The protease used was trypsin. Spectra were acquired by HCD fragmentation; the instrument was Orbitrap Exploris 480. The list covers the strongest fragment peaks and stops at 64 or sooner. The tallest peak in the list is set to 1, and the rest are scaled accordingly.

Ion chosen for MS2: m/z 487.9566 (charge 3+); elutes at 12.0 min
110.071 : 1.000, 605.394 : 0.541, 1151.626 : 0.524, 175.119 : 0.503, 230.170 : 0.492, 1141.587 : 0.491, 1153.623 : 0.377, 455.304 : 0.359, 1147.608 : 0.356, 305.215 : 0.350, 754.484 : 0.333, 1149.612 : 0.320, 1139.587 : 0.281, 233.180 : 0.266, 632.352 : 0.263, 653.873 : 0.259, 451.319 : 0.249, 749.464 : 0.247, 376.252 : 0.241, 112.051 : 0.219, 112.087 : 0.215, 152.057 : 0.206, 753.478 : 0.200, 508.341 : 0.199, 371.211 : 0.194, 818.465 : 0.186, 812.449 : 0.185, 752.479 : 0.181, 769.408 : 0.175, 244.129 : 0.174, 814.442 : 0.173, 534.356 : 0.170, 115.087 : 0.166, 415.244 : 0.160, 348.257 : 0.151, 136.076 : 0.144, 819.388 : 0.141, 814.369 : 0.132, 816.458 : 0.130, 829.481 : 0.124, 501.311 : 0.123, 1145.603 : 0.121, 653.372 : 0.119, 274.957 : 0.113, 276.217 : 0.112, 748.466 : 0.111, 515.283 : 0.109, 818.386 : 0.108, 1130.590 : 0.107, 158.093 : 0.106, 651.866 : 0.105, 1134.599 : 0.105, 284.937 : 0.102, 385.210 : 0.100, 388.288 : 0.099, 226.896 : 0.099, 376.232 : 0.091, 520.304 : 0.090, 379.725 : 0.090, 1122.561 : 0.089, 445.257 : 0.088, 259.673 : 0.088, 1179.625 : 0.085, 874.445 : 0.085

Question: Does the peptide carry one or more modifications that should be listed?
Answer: Yes: a TMTpro tag on the N-terminus and a TMTpro tag on K8.

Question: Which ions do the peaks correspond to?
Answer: 110.071 imm. H; 112.087 imm. R-NH3; 259.673 b2^2; 305.215 whole tag; 385.210 b4-NH3^2; 451.319 y1; 501.311 b2-NH3; 508.341 y2; 605.394 y3; 632.352 b3-NH3; 769.408 b4-NH3

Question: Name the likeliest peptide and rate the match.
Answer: (+304.21)-GRMHAPGK(+304.21) 99%